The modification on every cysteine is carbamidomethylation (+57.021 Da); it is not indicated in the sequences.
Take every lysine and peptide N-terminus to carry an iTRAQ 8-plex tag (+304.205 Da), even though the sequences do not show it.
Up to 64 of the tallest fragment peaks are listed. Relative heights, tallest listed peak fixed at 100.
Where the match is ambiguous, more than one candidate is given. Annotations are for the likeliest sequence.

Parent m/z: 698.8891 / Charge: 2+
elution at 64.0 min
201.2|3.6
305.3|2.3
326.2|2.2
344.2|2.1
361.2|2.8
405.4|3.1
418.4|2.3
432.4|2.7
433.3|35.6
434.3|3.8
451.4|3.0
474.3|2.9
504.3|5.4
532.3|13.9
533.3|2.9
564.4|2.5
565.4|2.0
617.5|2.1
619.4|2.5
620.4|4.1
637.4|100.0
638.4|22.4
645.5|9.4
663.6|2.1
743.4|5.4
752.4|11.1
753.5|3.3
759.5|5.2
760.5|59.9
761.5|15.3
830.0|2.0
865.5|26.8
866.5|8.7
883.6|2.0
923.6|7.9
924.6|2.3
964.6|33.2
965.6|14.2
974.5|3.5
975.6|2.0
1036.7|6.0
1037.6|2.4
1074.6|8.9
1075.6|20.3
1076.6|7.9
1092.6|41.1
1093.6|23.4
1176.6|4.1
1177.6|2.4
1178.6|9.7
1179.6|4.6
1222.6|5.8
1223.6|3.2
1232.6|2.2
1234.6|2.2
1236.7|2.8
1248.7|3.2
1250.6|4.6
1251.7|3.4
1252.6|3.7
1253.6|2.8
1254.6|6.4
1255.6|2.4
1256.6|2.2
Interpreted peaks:
y3 +GER 361.2
y4 +L 474.3
y5 +Y 637.4
y6 +D 752.4
y7 +L 865.5
y8 +V 964.6
b1 +Q 433.3
b2 +V 532.3
b3 +L 645.5
b4 +D 760.5
b5 +Y 923.6
b6 +L 1036.7
b8 +GE 1222.6
y3-NH3 344.2
y5-H2O 619.4
y5-NH3 620.4
b4-NH3 743.4
b7-H2O 1075.6
a1 405.4
a2 504.3
a3 617.5
b1 M+1 434.3
b2 M+1 533.3
y5 M+1 638.4
y6 M+1 753.5
b4 M+1 761.5
y7 M+1 866.5
b5 M+1 924.6
y8 M+1 965.6
b6 M+1 1037.6
b8 M+1 1223.6
Interpretation: QVLDYLGER
How sure: very strong, 99%
Modifications: only the fixed ones
Formula: C55[13C]7H101N16[15N]O19
Calculated mass: 1395.7665 Da
Error: -2.0 ppm
Matched intensity: 71%
Cleavages seen: 7 of 8
Order taken from the database: G7-E8

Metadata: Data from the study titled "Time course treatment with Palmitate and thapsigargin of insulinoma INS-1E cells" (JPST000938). The sample was taken from Rattus rattus. The sample: material: INS-1E insulinoma cells; strain: INS-1E. Protease: trypsin. Run on LTQ Orbitrap Velos, fragmented with CID. Fragment masses are of low resolution, good to about 0.5 m/z.